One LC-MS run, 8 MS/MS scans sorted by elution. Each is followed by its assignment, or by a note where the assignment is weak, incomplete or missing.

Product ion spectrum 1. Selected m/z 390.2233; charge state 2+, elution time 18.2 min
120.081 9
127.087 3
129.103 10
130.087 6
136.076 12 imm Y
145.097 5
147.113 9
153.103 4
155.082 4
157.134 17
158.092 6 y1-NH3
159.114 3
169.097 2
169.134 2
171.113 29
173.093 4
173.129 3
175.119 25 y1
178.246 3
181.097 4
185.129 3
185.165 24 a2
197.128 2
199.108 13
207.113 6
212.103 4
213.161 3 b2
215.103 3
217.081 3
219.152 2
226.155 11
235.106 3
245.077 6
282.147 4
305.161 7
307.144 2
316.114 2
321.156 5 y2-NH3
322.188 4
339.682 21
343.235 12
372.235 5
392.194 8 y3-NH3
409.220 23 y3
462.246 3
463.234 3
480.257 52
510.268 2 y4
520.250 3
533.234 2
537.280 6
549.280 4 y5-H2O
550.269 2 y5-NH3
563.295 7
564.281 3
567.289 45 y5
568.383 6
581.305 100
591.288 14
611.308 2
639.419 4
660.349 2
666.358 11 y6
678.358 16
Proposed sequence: LVGTAYR, probability 95%

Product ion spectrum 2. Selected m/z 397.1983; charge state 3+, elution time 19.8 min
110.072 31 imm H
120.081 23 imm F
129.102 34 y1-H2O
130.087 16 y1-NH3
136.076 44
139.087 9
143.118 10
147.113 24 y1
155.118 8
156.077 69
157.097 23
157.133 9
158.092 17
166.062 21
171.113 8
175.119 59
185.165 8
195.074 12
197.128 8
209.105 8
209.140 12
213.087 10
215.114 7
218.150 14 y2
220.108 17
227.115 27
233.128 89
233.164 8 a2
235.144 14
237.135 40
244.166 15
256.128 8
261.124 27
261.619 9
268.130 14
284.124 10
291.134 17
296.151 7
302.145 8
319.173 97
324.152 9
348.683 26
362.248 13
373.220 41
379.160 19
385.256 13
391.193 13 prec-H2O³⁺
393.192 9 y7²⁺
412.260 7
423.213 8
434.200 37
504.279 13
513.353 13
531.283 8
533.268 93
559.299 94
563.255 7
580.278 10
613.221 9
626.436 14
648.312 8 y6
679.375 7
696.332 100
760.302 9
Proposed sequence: LFSGHDTDVAK, probability 45% or something unlisted, probability 55%

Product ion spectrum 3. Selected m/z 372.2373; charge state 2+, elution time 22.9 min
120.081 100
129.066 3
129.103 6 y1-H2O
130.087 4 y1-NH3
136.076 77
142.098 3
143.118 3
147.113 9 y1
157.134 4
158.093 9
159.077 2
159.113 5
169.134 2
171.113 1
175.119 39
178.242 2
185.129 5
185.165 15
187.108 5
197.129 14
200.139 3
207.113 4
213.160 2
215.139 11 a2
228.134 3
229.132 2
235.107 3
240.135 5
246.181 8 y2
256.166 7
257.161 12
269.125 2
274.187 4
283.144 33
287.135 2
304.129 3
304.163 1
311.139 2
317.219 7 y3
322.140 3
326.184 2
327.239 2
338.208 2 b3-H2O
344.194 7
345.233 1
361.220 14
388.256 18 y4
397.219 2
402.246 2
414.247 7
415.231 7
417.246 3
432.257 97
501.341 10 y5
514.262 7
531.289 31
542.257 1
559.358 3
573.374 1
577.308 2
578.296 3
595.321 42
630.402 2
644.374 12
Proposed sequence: EIIAAVK, probability 40% or EILAAVK, probability 40% or something unlisted, probability 20%
Leucine and isoleucine cannot be told apart here.

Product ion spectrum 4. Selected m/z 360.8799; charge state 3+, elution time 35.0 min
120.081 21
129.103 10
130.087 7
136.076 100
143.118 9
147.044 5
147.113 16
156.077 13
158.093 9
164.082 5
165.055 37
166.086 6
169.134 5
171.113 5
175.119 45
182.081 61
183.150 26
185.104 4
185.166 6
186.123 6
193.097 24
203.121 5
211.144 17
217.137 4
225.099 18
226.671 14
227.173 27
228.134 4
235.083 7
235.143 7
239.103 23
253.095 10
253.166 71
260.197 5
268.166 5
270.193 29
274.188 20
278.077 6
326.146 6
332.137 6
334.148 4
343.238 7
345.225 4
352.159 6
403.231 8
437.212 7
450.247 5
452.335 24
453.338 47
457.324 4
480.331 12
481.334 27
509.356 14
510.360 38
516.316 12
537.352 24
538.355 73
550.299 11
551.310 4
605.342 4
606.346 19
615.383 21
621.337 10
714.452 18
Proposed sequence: not identified

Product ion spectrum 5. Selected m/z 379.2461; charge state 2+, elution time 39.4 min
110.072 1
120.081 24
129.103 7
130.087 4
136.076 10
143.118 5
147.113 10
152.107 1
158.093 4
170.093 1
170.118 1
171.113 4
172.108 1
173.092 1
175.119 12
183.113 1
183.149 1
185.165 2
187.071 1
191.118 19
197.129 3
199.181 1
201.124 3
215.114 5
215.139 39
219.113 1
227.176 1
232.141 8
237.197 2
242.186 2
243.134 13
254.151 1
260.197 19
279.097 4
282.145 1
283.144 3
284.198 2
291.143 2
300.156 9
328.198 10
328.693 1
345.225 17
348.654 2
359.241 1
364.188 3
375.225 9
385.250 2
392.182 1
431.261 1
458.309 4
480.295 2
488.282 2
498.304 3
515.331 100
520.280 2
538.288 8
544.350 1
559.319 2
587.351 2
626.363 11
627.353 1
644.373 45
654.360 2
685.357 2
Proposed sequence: unknown
Part of the spectrum fits: LEGILGR, charge 2, m/z 379.23; its peaks: y1 175.12, y2 232.14, b2 243.13, b3 300.16, y3 345.23, y4 458.31, y5 515.33, y6 644.37

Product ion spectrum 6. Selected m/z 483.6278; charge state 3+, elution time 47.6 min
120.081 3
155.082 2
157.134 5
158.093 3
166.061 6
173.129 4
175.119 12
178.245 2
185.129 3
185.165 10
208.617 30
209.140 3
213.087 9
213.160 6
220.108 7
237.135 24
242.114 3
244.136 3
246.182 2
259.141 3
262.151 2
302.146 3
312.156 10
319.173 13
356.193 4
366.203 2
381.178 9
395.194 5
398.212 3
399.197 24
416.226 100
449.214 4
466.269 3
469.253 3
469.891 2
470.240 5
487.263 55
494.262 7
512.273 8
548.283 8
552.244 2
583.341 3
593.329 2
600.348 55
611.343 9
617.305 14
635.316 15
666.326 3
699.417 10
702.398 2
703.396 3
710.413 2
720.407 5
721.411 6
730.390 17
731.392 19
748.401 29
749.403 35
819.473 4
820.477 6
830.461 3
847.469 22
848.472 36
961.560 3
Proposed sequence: unassigned
Part of the spectrum fits: VHPDVSLVIAPGSR, charge 3, m/z 482.94; its peaks: y1 175.12, b2 237.14, y2 262.15, y3 319.17, y4 416.23, b4 449.21, y5 487.26, b5 548.28, y6 600.35, b6 635.32, y7 699.42, b7 748.40, b8 847.47

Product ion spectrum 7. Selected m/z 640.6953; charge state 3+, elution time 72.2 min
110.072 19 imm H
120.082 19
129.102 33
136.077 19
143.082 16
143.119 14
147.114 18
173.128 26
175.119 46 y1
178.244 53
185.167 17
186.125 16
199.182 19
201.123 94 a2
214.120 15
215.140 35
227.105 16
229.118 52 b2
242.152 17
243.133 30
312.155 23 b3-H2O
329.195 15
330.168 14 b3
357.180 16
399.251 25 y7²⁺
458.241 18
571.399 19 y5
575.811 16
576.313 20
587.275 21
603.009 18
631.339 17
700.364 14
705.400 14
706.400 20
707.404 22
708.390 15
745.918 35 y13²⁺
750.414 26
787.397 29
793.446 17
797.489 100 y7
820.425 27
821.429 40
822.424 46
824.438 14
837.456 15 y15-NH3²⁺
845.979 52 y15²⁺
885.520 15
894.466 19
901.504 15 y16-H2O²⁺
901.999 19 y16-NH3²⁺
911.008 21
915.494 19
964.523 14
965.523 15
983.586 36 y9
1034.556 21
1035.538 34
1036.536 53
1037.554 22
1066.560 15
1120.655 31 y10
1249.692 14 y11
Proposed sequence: VETVLQEHSVPEGILLR via the M+1 peak, probability 90%

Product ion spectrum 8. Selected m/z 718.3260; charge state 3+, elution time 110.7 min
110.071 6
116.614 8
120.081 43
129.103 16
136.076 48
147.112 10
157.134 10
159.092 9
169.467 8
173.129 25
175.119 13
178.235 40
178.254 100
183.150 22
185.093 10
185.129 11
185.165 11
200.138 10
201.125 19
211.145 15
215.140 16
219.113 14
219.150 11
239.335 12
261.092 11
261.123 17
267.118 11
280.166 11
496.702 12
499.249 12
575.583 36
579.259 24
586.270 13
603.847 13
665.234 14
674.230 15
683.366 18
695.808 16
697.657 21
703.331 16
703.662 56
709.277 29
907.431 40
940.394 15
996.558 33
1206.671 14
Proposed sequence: unidentified

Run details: The sample is from Moorella thermoacetica ATCC 39073. Sample conditions: strain: ATCC 39073. Protein cleavage by trypsin. Fragment spectra were generated by HCD and measured on Orbitrap Fusion Lumos.